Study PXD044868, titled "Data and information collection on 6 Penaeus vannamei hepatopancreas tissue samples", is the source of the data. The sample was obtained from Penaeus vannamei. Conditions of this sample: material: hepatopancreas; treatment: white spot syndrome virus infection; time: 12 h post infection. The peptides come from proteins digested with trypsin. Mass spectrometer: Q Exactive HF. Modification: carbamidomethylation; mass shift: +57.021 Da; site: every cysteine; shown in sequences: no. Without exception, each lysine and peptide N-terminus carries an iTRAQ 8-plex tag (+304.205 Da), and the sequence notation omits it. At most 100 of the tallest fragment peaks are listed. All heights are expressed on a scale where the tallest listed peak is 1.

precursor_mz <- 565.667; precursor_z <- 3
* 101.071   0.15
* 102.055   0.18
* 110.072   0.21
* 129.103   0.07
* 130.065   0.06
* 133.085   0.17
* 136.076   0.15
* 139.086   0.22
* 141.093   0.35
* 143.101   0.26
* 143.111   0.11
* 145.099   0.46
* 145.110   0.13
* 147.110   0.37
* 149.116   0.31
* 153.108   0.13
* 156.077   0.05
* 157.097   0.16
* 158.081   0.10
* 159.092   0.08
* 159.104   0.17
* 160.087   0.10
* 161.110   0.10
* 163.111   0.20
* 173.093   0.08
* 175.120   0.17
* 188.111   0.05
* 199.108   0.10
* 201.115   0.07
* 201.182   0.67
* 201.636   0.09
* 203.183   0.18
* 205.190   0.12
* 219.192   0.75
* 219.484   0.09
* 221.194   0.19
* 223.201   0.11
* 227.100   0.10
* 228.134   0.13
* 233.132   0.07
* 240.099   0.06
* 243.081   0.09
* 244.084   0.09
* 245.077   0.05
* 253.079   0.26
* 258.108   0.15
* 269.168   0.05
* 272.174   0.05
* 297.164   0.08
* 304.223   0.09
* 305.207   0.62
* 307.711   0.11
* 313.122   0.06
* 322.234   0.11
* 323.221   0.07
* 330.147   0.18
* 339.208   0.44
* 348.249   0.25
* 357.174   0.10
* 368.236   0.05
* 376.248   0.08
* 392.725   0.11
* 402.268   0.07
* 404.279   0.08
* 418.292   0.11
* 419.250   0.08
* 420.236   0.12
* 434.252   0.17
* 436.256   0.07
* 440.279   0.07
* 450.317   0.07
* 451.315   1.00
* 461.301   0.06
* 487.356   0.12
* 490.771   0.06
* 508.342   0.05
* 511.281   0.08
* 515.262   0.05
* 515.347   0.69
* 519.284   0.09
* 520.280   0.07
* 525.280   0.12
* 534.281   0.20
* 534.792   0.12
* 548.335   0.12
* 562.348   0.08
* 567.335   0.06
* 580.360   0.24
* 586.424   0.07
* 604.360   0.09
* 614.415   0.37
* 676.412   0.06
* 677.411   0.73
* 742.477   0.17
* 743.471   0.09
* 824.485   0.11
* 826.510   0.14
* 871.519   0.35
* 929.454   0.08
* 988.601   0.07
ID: PIVQEFPEK (0.99)
Modifications: only the fixed ones; Formula: C65[13C]14H127N17[15N]2O21; Share of listed intensity explained: 29%; Peptide ends: one end was not made by the enzyme
Interpreted peaks:
451.315  y1
677.411  y3
515.347  b2
339.208  y3++
614.415  b3
871.519  b5
580.360  y2
102.055  imm(E)
742.477  b4
101.071  imm(Q)
487.356  a2
824.485  y4
357.174  internal VQE
562.348  y2-H2O
402.268  b1
586.424  a3